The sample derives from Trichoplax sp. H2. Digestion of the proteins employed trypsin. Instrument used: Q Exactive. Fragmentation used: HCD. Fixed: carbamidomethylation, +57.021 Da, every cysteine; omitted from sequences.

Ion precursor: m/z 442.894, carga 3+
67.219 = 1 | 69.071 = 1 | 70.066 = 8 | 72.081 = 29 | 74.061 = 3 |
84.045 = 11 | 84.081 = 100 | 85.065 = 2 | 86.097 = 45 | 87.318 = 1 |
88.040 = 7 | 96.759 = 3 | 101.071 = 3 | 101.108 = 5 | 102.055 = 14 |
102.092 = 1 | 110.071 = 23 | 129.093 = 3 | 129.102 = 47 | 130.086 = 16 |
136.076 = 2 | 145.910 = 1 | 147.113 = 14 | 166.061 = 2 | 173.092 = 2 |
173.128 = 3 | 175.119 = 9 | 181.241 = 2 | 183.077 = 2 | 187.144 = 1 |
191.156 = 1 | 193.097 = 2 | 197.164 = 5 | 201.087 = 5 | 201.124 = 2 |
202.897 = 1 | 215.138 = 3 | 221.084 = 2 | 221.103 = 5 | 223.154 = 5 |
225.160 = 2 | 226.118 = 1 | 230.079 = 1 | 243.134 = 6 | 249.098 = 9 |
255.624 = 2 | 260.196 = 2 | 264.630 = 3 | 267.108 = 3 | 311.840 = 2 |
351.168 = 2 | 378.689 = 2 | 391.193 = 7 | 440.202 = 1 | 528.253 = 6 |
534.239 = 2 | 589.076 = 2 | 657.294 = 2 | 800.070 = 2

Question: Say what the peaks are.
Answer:
175.12,y1
391.19,y3
528.25,y4
264.63,y4(2+)
657.29,y5
378.69,y6(2+)
255.62,y4-18(2+)
534.24,y9-18(2+)
225.16,b2-17
101.11,a1
72.08,immonium V
84.05,immonium E-18
84.08,immonium K-17
86.10,immonium L/I
102.06,immonium E
110.07,immonium H

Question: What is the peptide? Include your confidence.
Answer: KLEAEVEHSER (99%)

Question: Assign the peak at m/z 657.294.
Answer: Peak at m/z 657.294, assigned y5: the last 5 residues (EHSER), charge 1+.

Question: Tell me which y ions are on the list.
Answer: y1, y3, y4, y5 and y6.

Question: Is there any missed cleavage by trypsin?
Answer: No cut occurred after K1, so the count is 1.